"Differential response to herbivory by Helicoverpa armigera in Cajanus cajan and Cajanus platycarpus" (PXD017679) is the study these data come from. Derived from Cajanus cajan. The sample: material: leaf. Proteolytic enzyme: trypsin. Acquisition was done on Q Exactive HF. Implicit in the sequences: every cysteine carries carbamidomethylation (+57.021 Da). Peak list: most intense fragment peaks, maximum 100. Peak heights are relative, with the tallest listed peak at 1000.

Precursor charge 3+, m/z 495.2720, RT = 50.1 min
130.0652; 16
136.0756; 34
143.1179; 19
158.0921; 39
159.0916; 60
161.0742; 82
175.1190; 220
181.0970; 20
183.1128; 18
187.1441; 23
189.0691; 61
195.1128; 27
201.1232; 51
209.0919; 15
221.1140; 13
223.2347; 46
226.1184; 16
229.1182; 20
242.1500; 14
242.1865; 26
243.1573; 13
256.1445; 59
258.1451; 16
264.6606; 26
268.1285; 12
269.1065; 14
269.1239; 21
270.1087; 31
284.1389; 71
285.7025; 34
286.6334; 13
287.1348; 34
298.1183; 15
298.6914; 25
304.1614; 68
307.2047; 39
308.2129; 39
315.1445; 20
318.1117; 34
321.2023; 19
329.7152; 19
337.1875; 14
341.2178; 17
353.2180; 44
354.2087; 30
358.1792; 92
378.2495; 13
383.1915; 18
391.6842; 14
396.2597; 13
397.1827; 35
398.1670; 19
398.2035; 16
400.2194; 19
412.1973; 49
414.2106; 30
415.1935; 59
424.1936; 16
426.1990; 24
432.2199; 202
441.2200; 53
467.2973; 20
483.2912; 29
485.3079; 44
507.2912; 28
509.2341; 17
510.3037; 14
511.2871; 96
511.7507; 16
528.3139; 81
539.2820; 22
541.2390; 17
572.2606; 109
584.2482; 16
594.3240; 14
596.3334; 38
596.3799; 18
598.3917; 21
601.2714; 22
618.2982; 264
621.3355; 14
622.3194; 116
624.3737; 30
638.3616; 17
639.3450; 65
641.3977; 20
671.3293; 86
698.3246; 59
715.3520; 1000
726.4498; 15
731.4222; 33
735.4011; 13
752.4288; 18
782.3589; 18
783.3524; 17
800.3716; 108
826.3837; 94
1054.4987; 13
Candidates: {"LKK[Carbamyl]DIQPWQER": 0.80}
Assignments: 715.35 [y5], 618.30 [y4], 175.12 [y1], 432.22 [y3], 511.29 [b4-17], 826.38 [y6-17], 358.18 [y5^2+], 528.31 [b4], 284.14 [internal PW], 304.16 [y2], 159.09 [immonium W], 698.32 [y5-17], 256.14 [b4-17^2+], 415.19 [y3-17], 201.12 [internal DI-28], 412.20 [internal QPW], 158.09 [y1-17], 287.13 [y2-17], 414.21 [y3-18], 624.37 [b5-17], 264.66 [b4^2+], 242.19 [b2], 601.27 [y4-17], 229.12 [internal DI], 315.14 [internal WQ], 641.40 [b5], 321.20 [b5^2+], 400.22 [internal K[Carbamyl]DI], 752.43 [b6-17], 541.24 [internal PWQE], 226.12 [internal QP], 510.30 [b4-18], 242.15 [internal IQ], 396.26 [b3-17], 1054.50 [y8-17]